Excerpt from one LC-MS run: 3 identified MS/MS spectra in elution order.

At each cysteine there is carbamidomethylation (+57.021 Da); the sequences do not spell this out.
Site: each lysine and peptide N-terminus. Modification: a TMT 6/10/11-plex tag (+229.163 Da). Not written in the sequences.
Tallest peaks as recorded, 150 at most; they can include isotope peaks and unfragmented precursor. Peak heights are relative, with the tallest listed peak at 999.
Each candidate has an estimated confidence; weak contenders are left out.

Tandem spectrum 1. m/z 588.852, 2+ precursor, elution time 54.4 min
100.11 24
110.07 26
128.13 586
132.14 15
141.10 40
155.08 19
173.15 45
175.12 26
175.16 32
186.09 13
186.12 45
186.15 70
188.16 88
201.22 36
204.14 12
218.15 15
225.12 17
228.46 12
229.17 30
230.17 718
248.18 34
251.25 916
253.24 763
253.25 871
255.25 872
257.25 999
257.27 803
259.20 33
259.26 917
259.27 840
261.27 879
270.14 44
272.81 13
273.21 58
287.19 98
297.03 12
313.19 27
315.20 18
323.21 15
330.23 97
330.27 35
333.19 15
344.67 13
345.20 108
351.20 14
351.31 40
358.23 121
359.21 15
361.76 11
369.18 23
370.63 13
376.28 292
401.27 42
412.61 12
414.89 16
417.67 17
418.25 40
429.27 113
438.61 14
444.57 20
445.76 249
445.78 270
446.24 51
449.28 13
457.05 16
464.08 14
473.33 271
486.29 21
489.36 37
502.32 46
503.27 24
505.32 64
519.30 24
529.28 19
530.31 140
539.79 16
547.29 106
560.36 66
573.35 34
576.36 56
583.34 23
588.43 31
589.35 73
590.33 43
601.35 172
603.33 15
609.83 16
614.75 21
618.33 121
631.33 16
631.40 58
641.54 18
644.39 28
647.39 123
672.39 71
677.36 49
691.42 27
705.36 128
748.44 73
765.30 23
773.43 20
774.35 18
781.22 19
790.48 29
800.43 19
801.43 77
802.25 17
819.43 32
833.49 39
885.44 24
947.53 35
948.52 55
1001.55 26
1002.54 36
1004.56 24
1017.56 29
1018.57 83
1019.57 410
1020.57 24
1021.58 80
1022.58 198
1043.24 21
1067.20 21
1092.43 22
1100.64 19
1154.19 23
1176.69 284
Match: GAATAAEK
Confidence: highly likely
Modifications: only the fixed ones; Backbone bonds with an ion: 7 of 7; From protein: Methenyltetrahydrofolate synthase domain-containing protein (MGAL_10B085656, A0A8B6HRA5); Species: Mytilus galloprovincialis
What each peak is: 230.17 intact tag, 128.13 tag reporter, 376.28 y1, 1176.69 parent, 445.76 y7²⁺, 601.35 b5, 530.31 b4, 647.39 y4, 358.23 b2, 429.27 b3, 287.19 b1, 330.23 a2, 801.43 b7, 748.44 y5, 672.39 b6, 505.32 y2, 576.36 y3, 502.32 a4, 401.27 a3, 573.35 a5, 259.20 a1, 644.39 a6, 583.34 b5-H2O, 773.43 a7

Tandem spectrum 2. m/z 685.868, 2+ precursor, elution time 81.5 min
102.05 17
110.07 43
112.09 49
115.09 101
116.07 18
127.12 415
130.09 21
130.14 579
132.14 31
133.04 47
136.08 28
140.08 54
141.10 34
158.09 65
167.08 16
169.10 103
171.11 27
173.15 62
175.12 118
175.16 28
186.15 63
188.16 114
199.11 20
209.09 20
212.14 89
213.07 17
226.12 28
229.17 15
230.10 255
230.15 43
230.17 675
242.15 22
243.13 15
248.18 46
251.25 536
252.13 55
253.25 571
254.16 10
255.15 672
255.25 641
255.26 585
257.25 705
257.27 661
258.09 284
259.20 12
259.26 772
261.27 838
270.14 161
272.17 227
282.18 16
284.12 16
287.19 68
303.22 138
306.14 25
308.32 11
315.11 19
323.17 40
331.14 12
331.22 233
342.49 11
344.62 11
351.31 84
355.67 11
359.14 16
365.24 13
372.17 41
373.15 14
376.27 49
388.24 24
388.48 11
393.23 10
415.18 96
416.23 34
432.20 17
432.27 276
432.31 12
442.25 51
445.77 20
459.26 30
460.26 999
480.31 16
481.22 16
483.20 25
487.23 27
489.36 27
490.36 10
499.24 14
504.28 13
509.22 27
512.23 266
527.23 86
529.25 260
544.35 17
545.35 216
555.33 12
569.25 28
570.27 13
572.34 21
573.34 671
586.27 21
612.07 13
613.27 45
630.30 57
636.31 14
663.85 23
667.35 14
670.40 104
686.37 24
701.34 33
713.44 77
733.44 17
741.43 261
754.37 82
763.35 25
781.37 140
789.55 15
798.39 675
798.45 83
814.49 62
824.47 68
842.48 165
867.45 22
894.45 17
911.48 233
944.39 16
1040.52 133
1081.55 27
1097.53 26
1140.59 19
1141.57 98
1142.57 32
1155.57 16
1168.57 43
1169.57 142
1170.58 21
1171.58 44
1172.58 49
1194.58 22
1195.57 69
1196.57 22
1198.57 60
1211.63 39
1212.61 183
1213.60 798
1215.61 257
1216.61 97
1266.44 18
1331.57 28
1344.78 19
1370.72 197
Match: TEIPATPCPR
Confidence: almost certain
Modifications: only the fixed ones; Backbone bonds with an ion: 9 of 9
What each peak is: 460.26 b2, 230.17 intact tag, 798.39 y7, 255.15 y2-NH3, 573.34 b3, 130.14 tag reporter, 127.12 tag reporter, 432.27 a2, 512.23 y4-NH3, 741.43 b5, 529.25 y4, 911.48 y8, 331.22 b1, 272.17 y2, 545.35 a3, 1370.72 parent, 842.48 b6, 270.14 PAT internal, 781.37 y7-NH3, 303.22 a1, 1040.52 y9, 175.12 y1, 670.40 b4, 415.18 y3-NH3, 527.23 PATPC internal, 713.44 a5, 824.47 b6-H2O, 158.09 y1-NH3, 814.49 a6, 630.30 y5, 252.13 PAT-H2O internal, 442.25 b2-H2O, 112.09 imm. R-NH3, 133.04 imm. C(cam), 613.27 y5-NH3, 701.34 y6, 1081.55 b8-H2O, 102.05 imm. E, 432.20 y3, 894.45 y8-NH3, 359.14 TPC internal, 282.18 IPA internal, 555.33 b3-H2O, 254.16 y2-H2O

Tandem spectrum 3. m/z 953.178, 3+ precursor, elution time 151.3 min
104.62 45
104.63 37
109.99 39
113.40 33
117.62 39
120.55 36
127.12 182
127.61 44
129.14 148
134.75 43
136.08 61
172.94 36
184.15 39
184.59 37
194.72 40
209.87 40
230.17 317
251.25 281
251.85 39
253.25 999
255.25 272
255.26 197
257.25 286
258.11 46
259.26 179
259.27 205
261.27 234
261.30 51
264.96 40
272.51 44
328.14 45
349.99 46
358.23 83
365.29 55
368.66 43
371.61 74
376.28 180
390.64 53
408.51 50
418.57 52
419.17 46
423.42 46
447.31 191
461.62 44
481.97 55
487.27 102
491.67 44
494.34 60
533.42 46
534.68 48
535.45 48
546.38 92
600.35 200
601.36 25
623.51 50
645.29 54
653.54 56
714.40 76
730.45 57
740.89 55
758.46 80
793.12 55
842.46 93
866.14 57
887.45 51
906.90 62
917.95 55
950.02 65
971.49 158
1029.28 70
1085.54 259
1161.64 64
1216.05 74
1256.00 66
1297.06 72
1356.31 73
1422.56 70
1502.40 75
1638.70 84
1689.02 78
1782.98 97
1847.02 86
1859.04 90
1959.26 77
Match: EQLNQENPLLSTVEQEETVAK
Confidence: highly likely
Modifications: only the fixed ones; Backbone bonds with an ion: 9 of 20; From protein: Serine/threonine-protein phosphatase 6 regulatory subunit 3 (MGAL_10B025671, A0A8B6H459); Species: Mytilus galloprovincialis
What each peak is: 230.17 intact tag, 1085.54 b7, 600.35 b3, 447.31 y2, 127.12 tag reporter, 376.28 y1, 971.49 b6, 129.14 tag reporter, 487.27 b2, 842.46 b5, 546.38 y3, 758.46 y5-H2O, 714.40 b4, 601.36 b3+i

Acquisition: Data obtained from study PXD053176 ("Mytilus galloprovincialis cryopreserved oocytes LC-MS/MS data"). Species sampled: Mytilus galloprovincialis. The protease here was trypsin. The instrument was LTQ Orbitrap Elite.